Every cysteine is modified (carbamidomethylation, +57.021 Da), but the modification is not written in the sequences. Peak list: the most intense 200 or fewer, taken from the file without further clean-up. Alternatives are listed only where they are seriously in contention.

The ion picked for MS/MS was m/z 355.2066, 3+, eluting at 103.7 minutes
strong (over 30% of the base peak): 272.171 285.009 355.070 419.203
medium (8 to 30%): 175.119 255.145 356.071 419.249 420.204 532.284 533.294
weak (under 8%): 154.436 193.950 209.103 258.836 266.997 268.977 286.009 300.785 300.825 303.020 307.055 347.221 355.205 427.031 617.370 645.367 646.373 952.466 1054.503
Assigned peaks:
175.119: y1 +R
272.171: y2 +P
419.203: b3 +RFD
532.284: b4 +L
645.367: b5 +L
255.145: y2-NH3
355.205: prec^3
420.204: b3 13C
646.373: b5 13C
Peptide call: RFDLLFPR 99%
Modified residues: none | Formula: C51H78N14O11 | Monoisotopic mass: 1062.5974 Da | Precursor mass error: +0.5 ppm | Bonds covered: 5 of 7 | Neutral mass: 1062.598 Da | Residues whose order the peaks leave open: R1-D3

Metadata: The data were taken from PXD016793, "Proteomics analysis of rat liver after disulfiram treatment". Sampled organism(s): Rattus norvegicus. Enzymatic digestion was performed using trypsin. The instrument was Q Exactive, and the fragmentation method was HCD.